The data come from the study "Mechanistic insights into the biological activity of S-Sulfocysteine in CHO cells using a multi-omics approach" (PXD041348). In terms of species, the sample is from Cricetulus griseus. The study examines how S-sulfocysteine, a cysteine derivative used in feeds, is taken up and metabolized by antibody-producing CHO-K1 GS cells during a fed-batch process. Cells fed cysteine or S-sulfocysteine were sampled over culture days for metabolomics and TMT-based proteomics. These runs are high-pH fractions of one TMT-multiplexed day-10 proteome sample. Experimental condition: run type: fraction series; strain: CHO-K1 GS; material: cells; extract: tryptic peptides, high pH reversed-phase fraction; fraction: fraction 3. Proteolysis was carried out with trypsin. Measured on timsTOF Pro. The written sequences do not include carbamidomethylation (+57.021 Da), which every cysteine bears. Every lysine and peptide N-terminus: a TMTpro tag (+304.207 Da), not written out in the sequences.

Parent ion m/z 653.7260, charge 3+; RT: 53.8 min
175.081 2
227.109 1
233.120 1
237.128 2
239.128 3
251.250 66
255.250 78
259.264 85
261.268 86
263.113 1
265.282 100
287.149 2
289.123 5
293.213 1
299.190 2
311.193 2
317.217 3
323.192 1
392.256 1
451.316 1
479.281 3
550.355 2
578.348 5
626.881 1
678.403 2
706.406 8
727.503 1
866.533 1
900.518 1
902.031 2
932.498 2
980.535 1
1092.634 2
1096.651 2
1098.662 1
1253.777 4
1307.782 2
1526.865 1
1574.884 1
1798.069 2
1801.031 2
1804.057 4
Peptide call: SSVQPEGSKK (90%)
Mods: only the fixed ones
Monoisotopic mass: 1958.1618 Da
Intensity explained: 5%
Bond coverage: 5 of 9
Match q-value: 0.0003
Measured neutral mass: 1958.156 Da
Order taken from the database: S1-S2, P5-E6, G7-K9
Peaks accounted for:
706.406	b4
578.348	b3
1253.777	y6
479.281	b2
550.355	a3
932.498	b6
451.316	y1